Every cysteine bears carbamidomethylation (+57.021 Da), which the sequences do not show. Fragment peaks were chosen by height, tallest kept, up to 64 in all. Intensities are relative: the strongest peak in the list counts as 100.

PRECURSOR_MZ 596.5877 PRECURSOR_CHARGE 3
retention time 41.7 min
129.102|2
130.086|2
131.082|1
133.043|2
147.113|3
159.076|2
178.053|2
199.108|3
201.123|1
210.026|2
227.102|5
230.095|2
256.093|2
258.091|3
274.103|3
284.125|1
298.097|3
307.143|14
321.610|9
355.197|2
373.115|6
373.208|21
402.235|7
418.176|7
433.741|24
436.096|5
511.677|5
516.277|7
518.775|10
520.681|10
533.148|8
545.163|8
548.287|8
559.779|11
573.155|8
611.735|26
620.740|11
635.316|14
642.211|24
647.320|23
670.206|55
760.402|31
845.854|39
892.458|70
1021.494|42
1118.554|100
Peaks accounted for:
- y1-H2O, 129.10
- y1-NH3, 130.09
- Imm-C(cam), 133.04
- y1, 147.11
- int PE-CO, 199.11
- int SL, 201.12
- int PE, 227.10
- a2, 230.10
- int EGS-H2O, 256.09
- b2, 258.09
- int EGS, 274.10
- int PEG, 284.13
- int CH, 298.10
- y2, 307.14
- b3, 373.12
- y3-NH3, 418.18
- int CDC, 436.10
- b9-H2O++, 511.68
- b9++, 520.68
- b4, 533.15
- y4, 548.29
- y10++, 559.78
- int CDCH, 573.16
- b11-H2O++, 611.74
- b11++, 620.74
- y5, 635.32
- a5, 642.21
- b5, 670.21
- y14++, 845.85
- y8, 892.46
- y9, 1021.49
- y10, 1118.55
First choice: PCDCHPEGSLSLQCK (0.99)
Chemical formula: C71H114N22O26S3
Calculated monoisotopic mass: 1786.7437 Da
Precursor error: -1.3 ppm
Intensity explained: 77%
Bond coverage: 12 of 14
Protein's organism: Homo sapiens
Measured neutral mass: 1786.741 Da

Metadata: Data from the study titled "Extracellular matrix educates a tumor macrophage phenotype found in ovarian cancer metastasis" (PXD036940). Organism(s): Homo sapiens. Decellularized tissue sections; ECM enriched, solubilized in 8 M urea, reduced, alkylated, Lys-C and trypsin digested; label-free nanoUPLC-MS/MS (Orbitrap), Mascot search. Sample details: clinical group: ovarian cancer metastasis; extract: ECM enrichment, urea solubilization, trypsin digest. Proteins were proteolysed with trypsin. MS used: Q Exactive.